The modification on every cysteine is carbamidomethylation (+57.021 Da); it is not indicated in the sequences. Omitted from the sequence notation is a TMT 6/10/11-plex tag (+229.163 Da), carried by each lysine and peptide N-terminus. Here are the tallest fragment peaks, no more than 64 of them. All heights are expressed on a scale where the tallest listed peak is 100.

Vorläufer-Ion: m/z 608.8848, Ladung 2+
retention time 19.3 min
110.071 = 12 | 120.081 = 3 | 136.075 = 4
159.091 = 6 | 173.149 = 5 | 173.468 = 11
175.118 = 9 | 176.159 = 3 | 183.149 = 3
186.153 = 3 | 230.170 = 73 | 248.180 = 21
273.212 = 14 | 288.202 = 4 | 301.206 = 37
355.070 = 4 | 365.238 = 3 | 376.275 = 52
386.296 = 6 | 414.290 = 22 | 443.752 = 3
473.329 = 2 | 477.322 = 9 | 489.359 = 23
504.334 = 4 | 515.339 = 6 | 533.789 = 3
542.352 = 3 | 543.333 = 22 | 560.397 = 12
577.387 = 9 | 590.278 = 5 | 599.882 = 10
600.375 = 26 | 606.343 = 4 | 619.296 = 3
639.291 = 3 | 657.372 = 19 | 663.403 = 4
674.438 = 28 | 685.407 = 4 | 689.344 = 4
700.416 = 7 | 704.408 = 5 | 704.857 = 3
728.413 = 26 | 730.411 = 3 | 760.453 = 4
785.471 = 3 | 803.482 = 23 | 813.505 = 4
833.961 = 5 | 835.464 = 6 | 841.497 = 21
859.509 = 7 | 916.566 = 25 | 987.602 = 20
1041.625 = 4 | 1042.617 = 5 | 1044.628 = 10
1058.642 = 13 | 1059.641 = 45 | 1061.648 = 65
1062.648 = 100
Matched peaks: {"cleaved tag": 230.170, "a(1)+": 273.212, "b(1)+": 301.206, "y(1)+": 376.275, "a(2)+": 386.296, "b(2)+": 414.290, "y(2)+": 489.359, "a(3)+": 515.339, "b(3)+": 543.333, "y(3)+": 560.397, "parent-H2O++": 599.882, "parent-NH3++": 600.375, "b(4)+": 657.372, "y(4)+": 674.438, "a(5)+": 700.416, "b(5)+": 728.413, "y(5)-H2O+": 785.471, "y(5)+": 803.482, "a(6)+": 813.505, "b(6)+": 841.497, "y(6)+": 916.566}
Interpretation: ALENALK
Reliability: confident
PTMs: only the fixed ones | Elemental formula: C49[13C]8H99N11[15N]2O15 | Error: -3.5 ppm | Source protein: Putative aminotransferase class I and II family protein (CTHT_0036500, G0S7D8) | Protein's organism: Chaetomium thermophilum | Measured neutral mass: 1215.755 Da | Order not shown by the fragments: none

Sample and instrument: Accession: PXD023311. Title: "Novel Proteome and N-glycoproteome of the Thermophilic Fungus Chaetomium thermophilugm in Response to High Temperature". The sample originates from Thermochaetoides thermophila. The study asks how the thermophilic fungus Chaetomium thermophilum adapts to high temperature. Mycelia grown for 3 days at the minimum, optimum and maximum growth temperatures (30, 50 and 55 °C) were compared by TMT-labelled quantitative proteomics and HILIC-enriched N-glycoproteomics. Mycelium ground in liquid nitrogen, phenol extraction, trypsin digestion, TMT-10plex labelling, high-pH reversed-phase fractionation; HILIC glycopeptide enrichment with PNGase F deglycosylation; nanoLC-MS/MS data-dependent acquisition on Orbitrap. Sample conditions: strain: CGMCC 3.17990; material: mycelium; medium: CCM medium; time: 3 days growth; temperature: 30, 50 and 55 °C mixed in one TMT set; fraction: 6. The enzyme used for digestion was trypsin. For these measurements the instrument was Q Exactive Plus and fragmentation was done by HCD.